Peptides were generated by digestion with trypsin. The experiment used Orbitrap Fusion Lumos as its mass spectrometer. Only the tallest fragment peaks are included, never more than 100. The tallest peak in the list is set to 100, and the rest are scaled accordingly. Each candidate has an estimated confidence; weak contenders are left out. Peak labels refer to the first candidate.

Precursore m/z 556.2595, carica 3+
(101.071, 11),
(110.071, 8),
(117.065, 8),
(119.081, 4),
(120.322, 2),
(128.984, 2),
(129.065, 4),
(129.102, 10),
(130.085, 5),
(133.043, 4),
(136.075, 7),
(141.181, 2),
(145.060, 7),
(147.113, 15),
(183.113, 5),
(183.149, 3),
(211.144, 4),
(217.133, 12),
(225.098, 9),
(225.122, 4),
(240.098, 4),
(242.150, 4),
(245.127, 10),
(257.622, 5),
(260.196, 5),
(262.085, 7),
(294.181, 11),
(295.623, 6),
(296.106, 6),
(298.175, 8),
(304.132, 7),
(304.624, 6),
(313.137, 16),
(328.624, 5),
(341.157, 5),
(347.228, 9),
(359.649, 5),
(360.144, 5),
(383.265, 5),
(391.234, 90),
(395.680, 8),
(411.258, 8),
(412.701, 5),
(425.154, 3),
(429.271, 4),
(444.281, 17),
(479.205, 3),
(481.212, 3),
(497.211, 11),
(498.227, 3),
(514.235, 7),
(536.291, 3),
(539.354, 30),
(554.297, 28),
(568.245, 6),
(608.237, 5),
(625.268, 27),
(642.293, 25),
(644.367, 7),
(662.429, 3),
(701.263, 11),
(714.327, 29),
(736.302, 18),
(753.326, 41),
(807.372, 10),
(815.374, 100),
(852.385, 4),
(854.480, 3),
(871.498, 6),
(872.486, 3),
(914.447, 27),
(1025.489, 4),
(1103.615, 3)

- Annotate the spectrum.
  101.071 = imm Q; 110.071 = imm H; 117.065 = a2; 129.102 = y1-H2O; 130.085 = y1-NH3; 133.043 = imm C(cam); 136.075 = imm Y; 145.060 = b2; 147.113 = y1; 217.133 = int(PF-CO); 225.098 = int(SH); 245.127 = int(PF); 262.085 = int(TC[Carbamidomethyl]); 294.181 = y2; 304.132 = b6-H2O++; 304.624 = b6-NH3++; 313.137 = b6++; 391.234 = y3; 481.212 = int(SHQQ); 497.211 = b5; 554.297 = y4; 608.237 = b6-NH3; 625.268 = b6; 714.327 = y5; 736.302 = b7-NH3; 753.326 = b7; 815.374 = y6; 914.447 = y7

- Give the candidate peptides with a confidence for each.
  GSSHQQQVTC[Carbamidomethyl]YPFK - high, 99%

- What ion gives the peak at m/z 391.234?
  At m/z 391.234: y3, corresponding to the last 3 residues (PFK), charge 1+.

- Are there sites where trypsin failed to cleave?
  Missed sites: 0.

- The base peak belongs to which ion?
  The peak at m/z 815.374 is y6: the last 6 residues (TCYPFK), charge 1+.